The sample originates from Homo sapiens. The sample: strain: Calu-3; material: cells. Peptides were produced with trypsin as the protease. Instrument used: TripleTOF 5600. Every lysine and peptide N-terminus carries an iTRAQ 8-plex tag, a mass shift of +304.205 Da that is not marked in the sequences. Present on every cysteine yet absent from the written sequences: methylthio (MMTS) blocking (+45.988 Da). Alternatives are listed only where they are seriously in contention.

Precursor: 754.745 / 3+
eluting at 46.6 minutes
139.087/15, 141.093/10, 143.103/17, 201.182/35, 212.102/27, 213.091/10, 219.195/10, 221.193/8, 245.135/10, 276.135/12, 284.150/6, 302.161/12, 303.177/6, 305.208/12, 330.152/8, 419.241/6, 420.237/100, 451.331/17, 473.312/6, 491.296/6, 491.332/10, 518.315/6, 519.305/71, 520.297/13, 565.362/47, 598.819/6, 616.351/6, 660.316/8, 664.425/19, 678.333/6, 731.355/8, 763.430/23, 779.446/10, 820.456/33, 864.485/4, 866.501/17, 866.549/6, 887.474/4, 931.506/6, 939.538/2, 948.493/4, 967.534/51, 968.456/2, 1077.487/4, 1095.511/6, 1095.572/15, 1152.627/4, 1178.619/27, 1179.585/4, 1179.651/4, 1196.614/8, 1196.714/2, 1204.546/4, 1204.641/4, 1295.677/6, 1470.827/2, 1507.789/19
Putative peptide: DVPFGFQTVTSDVNK
ID confidence: high
Elemental formula: C88[13C]14H160N24[15N]2O31
Explained intensity: 56%
Backbone bonds with an ion: 13 of 14
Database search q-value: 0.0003
Protein's organism: Homo sapiens
Residues whose order the peaks leave open: N14-K15
Explained peaks: 565.362 -> y2 | 664.425 -> y3 | 779.446 -> y4 | 866.501 -> y5 | 420.237 -> b1 | 519.305 -> b2 | 616.351 -> b3 | 763.430 -> b4 | 820.456 -> b5 | 967.534 -> b6 | 1095.572 -> b7 | 1196.614 -> b8 | 1295.677 -> b9 | 1178.619 -> b8-H2O | 1179.585 -> b8-NH3 | 276.135 -> internal FQ